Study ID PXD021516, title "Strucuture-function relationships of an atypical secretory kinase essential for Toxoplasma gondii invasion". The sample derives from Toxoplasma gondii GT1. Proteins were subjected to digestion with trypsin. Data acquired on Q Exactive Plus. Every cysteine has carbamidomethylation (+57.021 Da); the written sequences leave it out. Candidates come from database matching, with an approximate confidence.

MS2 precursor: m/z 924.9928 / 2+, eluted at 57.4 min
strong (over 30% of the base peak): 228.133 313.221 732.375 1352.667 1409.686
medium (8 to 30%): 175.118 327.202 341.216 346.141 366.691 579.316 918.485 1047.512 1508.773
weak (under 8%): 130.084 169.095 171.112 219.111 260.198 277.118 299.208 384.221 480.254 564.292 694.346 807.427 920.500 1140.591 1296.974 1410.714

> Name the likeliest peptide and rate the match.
{"IGGIVGPDGYILDFGDIK": 0.99}

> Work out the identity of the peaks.
m/z 130.08: y1-NH3
m/z 171.11: b2
m/z 228.13: b3
m/z 260.20: y2
m/z 313.22: a4
m/z 327.20: int(GGIV)
m/z 341.22: b4
m/z 579.32: y5
m/z 694.35: y6
m/z 807.43: y7
m/z 920.50: y8
m/z 1140.59: y10
m/z 1352.67: y12
m/z 1409.69: y13
m/z 1508.77: y14

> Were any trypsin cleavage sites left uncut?
Zero missed sites.

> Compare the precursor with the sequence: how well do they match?
The computed m/z is 924.9907; the error is therefore +2.2 ppm.

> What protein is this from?
6-pyruvoyltetrahydropterin synthase (TGGT1_305800, A0A125YHD8), residues 353 to 370.

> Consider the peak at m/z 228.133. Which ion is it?
Peak m/z 228.133 -> b3: the first 3 residues (IGG), charge 1+.